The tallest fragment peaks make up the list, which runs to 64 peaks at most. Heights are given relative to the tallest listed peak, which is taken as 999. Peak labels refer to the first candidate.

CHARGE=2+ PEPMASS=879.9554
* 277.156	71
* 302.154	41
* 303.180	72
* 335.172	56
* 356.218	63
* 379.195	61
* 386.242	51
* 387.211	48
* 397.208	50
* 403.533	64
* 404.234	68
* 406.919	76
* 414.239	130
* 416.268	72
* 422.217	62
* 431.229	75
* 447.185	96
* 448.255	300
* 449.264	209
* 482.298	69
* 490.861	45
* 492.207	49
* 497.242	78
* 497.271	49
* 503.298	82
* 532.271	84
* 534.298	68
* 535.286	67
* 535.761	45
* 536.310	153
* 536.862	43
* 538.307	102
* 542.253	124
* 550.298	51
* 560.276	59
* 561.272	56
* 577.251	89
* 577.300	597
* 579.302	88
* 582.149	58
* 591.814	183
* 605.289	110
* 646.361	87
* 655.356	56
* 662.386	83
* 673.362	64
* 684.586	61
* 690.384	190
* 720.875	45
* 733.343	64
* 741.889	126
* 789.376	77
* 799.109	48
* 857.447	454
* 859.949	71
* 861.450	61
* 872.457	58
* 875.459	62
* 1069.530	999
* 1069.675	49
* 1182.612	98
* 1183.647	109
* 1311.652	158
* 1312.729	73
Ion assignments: y2 at 303.180; y3 at 416.268; y4 at 503.298; y7 at 857.447; y9 at 1069.530; y10 at 1182.612; y10 2+ at 591.814; y11 at 1311.652; y12 2+ at 741.889; b2 at 277.156; b3 at 448.255; b4 at 577.300; b5 at 690.384; b3-NH3 at 431.229; b4-NH3 at 560.276; b5-NH3 at 673.362; a5 at 662.386; int YK[+43.0058] at 335.172; int K[+43.0058]EL at 414.239
Leading candidate: LYK[+43.0058]ELPDPQESIQR 80%; [+43.0058]-LYKELPDPQESIQR 10%
Measured neutral mass: 1757.896 Da

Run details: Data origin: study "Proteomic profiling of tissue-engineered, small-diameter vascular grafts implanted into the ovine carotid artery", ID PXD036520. The sample under study is from Ovis aries. The protein sample was treated with trypsin for digestion. Instrument | timsTOF Pro.